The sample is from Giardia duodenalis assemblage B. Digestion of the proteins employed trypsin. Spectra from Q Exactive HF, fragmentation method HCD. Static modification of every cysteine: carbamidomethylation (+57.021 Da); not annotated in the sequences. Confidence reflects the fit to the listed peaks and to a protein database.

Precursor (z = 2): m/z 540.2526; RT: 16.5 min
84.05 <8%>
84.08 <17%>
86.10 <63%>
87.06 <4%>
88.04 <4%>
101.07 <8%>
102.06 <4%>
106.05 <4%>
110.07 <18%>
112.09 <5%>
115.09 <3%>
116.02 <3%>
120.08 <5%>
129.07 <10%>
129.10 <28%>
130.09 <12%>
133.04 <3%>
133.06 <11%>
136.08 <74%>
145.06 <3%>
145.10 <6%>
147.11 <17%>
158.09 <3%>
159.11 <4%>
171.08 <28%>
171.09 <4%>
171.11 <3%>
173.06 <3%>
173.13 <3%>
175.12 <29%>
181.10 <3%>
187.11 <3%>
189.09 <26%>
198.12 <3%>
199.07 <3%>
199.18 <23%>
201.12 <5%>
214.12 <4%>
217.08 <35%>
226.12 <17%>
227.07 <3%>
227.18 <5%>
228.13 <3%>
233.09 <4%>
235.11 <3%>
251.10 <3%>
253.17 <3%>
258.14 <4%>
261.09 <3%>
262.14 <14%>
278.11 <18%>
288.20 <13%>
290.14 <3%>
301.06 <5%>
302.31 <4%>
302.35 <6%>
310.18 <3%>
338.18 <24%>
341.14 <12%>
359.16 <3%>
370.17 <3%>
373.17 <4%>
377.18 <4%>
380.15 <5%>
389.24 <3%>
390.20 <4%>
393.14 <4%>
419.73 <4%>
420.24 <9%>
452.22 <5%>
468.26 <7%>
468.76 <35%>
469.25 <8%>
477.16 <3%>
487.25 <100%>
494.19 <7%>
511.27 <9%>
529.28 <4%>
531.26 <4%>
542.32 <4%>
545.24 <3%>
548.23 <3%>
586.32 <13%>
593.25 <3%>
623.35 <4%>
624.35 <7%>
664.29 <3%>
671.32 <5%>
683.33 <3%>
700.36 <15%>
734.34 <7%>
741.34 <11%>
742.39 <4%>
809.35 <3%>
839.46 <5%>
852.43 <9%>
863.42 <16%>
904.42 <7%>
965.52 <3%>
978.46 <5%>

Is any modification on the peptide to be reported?
No, nothing to report.

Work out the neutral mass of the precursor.
1078.491 Da [(m/z − 1.00728) × 2].

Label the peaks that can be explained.
84.05: Imm-Q-17
84.08: Imm-K-17
87.06: Imm-N
88.04: Imm-D
101.07: Imm-Q
129.10: y1-18
130.09: y1-17
136.08: Imm-Y
147.11: y1
189.09: a2
199.07: b2-18
217.08: b2
262.14: y2
341.14: internal PQD
373.17: y3-17
377.18: internal YNV
380.15: b3
390.20: y3
393.14: internal DYN
477.16: b4-17
487.25: y4
494.19: b4
586.32: y5
593.25: b5
683.33: y6-17
700.36: y6
863.42: y7
978.46: y8

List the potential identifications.
#1 TDYNVPQDK, near certain, 99%